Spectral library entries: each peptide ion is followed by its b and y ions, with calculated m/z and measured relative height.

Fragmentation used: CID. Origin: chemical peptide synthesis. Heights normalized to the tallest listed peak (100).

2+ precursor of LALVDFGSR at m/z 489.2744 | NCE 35
175.119 1 y1
185.128 38 b2
233.624 1 y4 2+
262.151 4 y2
291.138 1 y5 2+
298.213 35 b3
319.172 14 y3
340.672 1 y6 2+
397.214 76 y7 2+
397.281 76 b4
432.732 2 y8 2+
466.241 24 y4
512.308 12 b5
581.268 100 y5
659.376 7 b6
680.336 75 y6
716.398 3 b7
793.420 89 y7
803.430 1 b8
864.457 8 y8

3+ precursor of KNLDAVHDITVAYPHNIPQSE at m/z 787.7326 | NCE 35
235.092 1 y2
236.132 1 b4 2+
243.145 1 b2
271.650 1 b5 2+
321.184 1 b6 2+
356.229 1 b3
363.151 1 y3
447.227 4 b8 2+
460.204 21 y4
461.225 4 y8 2+
471.256 1 b4
503.769 3 b9 2+
542.293 1 b5
542.757 1 y9 2+
554.293 5 b10 2+
573.288 1 y5
578.275 1 y10 2+
603.828 10 b11 2+
627.809 1 y11 2+
639.346 20 b12 2+
641.362 3 b6
678.333 2 y12 2+
687.331 2 y6
720.878 23 b13 2+
769.404 7 b14 2+
778.421 5 b7
824.390 1 y7
837.934 1 b15 2+
860.918 1 y15 2+
893.448 2 b8
894.955 3 b16 2+
910.452 1 y16 2+
921.442 13 y8
945.971 1 y17 2+
951.497 100 b17 2+
1000.023 4 b18 2+
1003.484 1 y18 2+
1006.532 1 b9
1064.053 23 b19 2+
1084.506 8 y9
1107.569 6 b20 2+
1107.579 6 b10
1117.048 5 y20 2+
1155.543 8 y10
1206.648 1 b11
1254.611 2 y11
1277.685 1 b12
1355.659 2 y12
1440.748 1 b13
1468.743 1 y13
1537.801 1 b14
1583.770 1 y14
1788.903 1 b16

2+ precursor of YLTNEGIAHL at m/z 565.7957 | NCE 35
269.161 4 y2
277.155 26 b2
320.177 1 y6 2+
340.198 11 y3
377.198 1 y7 2+
378.202 7 b3
427.722 7 y8 2+
453.282 8 y4
484.264 4 y9 2+
492.245 3 b4
500.248 27 b9 2+
510.303 31 y5
621.288 10 b5
639.346 9 y6
678.309 3 b6
753.389 18 y7
791.393 3 b7
854.437 100 y8
862.430 1 b8
967.521 3 y9
999.489 1 b9

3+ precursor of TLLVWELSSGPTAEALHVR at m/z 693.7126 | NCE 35
215.139 4 b2
274.187 1 y2
298.187 1 y5 2+
328.223 9 b3
362.709 1 y6 2+
398.227 1 y7 2+
411.246 1 y3
427.292 7 b4
497.277 2 y9 2+
524.330 1 y4
525.788 32 y10 2+
569.304 20 y11 2+
595.367 3 y5
612.820 25 y12 2+
613.371 25 b5
669.362 20 y13 2+
724.410 6 y6
733.884 25 y14 2+
742.413 3 b6
795.447 1 y7
826.923 100 y15 2+
855.497 4 b7
876.457 41 y16 2+
896.495 1 y8
942.529 3 b8
993.548 1 y9
1029.562 2 b9
1050.569 1 y10
1086.583 1 b10
1137.601 1 y11
1183.636 1 b11
1224.633 1 y12
1355.721 1 b13

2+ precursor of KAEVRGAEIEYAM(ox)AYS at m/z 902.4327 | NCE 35
269.113 1 y2
329.182 1 b3
340.150 1 y3
421.230 1 b8 2+
428.250 1 b4
487.186 2 y4
542.293 1 b10 2+
558.223 2 y5
584.352 3 b5
623.825 3 b11 2+
641.373 1 b6
659.344 6 b12 2+
688.811 1 y12 2+
712.410 5 b7
721.286 4 y6
732.861 20 b13 2+
738.345 1 y13 2+
768.380 30 b14 2+
802.867 4 y14 2+
838.385 5 y15 2+
841.453 17 b8
849.911 100 b15 2+
850.329 100 y7
954.537 13 b9
963.413 4 y8
1083.579 18 b10
1092.455 3 y9
1163.493 1 y10
1220.514 1 y11
1246.643 14 b11
1317.680 12 b12
1376.615 1 y12
1464.715 1 b13
1475.683 4 y13
1535.752 1 b14
1604.726 1 y14
1675.763 2 y15

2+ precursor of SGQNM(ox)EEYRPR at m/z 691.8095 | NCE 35
272.172 32 y2
273.119 6 b3
360.693 1 y5 2+
387.162 5 b4
425.214 4 y6 2+
428.273 5 y3
498.732 8 y7 2+
534.198 5 b5
555.753 7 y8 2+
556.227 3 b9 2+
591.336 100 y4
604.754 25 b10 2+
619.783 5 y9 2+
648.294 8 y10 2+
663.240 9 b6
720.379 28 y5
792.283 16 b7
849.421 7 y6
955.346 3 b8
996.457 1 y7
1110.500 2 y8
1111.447 25 b9
1208.500 3 b10
1238.558 1 y9
1295.580 1 y10

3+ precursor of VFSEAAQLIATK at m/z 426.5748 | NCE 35
147.113 7 y1
160.102 1 y3 2+
216.644 6 y4 2+
247.144 45 b2
248.160 12 y2
273.186 20 y5 2+
319.198 50 y3
334.176 10 b3
337.216 32 y6 2+
372.734 15 y7 2+
408.253 100 y8 2+
432.282 26 y4
463.219 10 b4
516.290 59 y10 2+
534.256 63 b5
545.366 94 y5
589.824 13 y11 2+
605.293 54 b6
673.424 29 y6
733.352 84 b7
744.461 2 y7
815.499 2 y8
846.436 31 b8
944.541 1 y9
959.520 1 b9
1030.557 1 b10

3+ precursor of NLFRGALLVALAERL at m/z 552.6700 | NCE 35
209.126 1 y3 2+
228.134 1 b2
266.156 1 b4 2+
288.203 6 y2
301.187 2 y5 2+
330.185 1 b6 2+
336.706 3 y6 2+
375.203 2 b3
386.240 5 y7 2+
386.727 5 b7 2+
417.246 35 y3
442.782 2 y8 2+
443.269 13 b8 2+
488.283 46 y4
492.803 26 b9 2+
528.322 70 b10 2+
531.304 35 b4
563.353 1 y11 2+
584.864 68 b11 2+
588.325 1 b5
601.367 23 y5
620.382 49 b12 2+
641.404 2 y12 2+
659.362 1 b6
672.404 22 y6
684.904 7 b13 2+
714.938 6 y13 2+
762.954 100 b14 2+
771.472 5 y7
771.480 5 y14 2+
772.446 5 b7
884.556 1 y8
885.531 6 b8
984.599 3 b9
1055.636 4 b10

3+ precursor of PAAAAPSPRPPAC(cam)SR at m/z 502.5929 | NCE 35
169.097 7 b2
175.119 1 y1
240.134 8 b3
247.113 1 y4 2+
262.151 1 y2
311.171 8 b4
344.166 1 y6 2+
382.208 15 b5
410.227 1 b9 2+
422.182 1 y3
422.216 1 y7 2+
458.754 1 b10 2+
470.743 2 y8 2+
479.261 1 b6
493.219 4 y4
507.280 1 b11 2+
514.259 1 y9 2+
542.799 1 b12 2+
562.785 59 y10 2+
566.293 1 b7
590.271 1 y5
598.304 18 y11 2+
622.814 1 b13 2+
633.822 30 y12 2+
663.346 1 b8
669.341 100 y13 2+
687.324 2 y6
704.859 38 y14 2+
819.447 1 b9

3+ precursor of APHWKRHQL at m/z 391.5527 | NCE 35
132.102 1 y1
169.097 9 b2
199.113 1 y3 2+
246.621 1 b4 2+
260.160 2 y2
277.164 1 y4 2+
306.156 3 b3
310.669 1 b5 2+
341.211 1 y5 2+
397.219 1 y3
434.251 21 y6 2+
457.249 10 b7 2+
492.235 1 b4
502.780 100 y7 2+
521.278 6 b8 2+
551.307 24 y8 2+
553.320 1 y4
620.330 1 b5
681.415 1 y5
776.431 1 b6
867.495 1 y6
913.490 1 b7